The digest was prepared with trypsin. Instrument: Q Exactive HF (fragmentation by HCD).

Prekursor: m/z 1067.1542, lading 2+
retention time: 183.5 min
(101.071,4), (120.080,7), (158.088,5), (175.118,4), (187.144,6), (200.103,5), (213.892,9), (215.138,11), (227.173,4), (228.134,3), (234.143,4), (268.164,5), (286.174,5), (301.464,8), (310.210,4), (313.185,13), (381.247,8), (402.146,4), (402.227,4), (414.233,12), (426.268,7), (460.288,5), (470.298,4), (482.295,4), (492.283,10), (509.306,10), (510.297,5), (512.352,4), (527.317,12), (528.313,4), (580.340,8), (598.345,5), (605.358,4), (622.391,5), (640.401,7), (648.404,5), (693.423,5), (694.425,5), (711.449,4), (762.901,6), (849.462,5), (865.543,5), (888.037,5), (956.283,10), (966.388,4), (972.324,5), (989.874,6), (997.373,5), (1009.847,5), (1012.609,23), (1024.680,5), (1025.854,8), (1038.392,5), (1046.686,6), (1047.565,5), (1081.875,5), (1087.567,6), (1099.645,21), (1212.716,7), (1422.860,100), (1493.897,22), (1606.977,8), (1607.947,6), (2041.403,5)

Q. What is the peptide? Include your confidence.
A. TLAQLLAPLLSPGSVLVLTAR (almost certain, 99%)

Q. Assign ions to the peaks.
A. y1 = 175.118 | y4 = 460.288 | y10 = 1012.609 | y11 = 1099.645 | y12 = 1212.716 | y14 = 1422.860 | y15 = 1493.897 | y16 = 1606.977 | b2 = 215.138 | b3 = 286.174 | b4 = 414.233 | b5 = 527.317 | b6 = 640.401 | b3-H2O = 268.164 | b5-H2O = 509.306 | b5-NH3 = 510.297 | b6-H2O = 622.391 | b7-H2O = 693.423 | a2 = 187.144 | internal-AQ = 200.103 | internal-LL = 227.173 | internal-LAQ = 313.185 | internal-LAQL = 426.268 | immonium Q = 101.071

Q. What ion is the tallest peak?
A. Ion y14 is the peak at m/z 1422.860: the last 14 residues (PLLSPGSVLVLTAR), charge 1+.

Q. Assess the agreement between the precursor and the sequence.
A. m/z calculated: 1067.1539. Resulting error: +0.3 ppm.

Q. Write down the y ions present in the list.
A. y1, y4, y10, y11, y12, y14, y15 and y16.

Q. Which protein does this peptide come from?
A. Sepiapterin reductase (SPR, A0A480ZCU6), residues 28 to 48 (not unique: other genes encoding it, 2).